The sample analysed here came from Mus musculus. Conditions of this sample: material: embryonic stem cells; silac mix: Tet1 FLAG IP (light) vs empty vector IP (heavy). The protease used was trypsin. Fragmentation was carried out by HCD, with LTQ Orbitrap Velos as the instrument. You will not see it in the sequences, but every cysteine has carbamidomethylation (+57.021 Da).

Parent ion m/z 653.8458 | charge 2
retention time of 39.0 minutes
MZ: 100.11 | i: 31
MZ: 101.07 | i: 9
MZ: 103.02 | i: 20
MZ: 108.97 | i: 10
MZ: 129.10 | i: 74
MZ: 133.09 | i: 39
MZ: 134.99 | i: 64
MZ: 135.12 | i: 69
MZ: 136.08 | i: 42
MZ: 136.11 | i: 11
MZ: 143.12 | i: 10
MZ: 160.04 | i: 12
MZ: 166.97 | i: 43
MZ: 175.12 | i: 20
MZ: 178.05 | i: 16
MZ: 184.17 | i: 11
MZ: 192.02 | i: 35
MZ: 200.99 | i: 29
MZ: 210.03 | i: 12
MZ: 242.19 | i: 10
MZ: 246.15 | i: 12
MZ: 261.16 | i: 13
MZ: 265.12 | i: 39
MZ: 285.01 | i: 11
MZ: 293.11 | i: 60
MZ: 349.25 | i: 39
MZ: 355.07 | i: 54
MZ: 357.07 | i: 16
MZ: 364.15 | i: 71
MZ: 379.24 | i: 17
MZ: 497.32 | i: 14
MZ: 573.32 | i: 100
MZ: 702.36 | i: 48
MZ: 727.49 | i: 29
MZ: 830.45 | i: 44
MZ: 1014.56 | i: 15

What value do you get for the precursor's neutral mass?
M = (m/z − 1.00728) × 2 = 1305.677 Da.

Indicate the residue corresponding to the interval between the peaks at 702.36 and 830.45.
The difference is 128.09, which corresponds to lysine (K), residue mass 128.09.

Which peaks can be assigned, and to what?
- 136.08: immonium Y
- 175.12: y1
- 246.15: y2
- 265.12: a2
- 293.11: b2
- 364.15: b3
- 573.32: y5
- 702.36: y6
- 830.45: y7

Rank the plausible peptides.
YEALKEPMVAR (confidence 0.99)

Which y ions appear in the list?
y1, y2, y5, y6 and y7.

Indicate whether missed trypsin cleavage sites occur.
1, located after K5.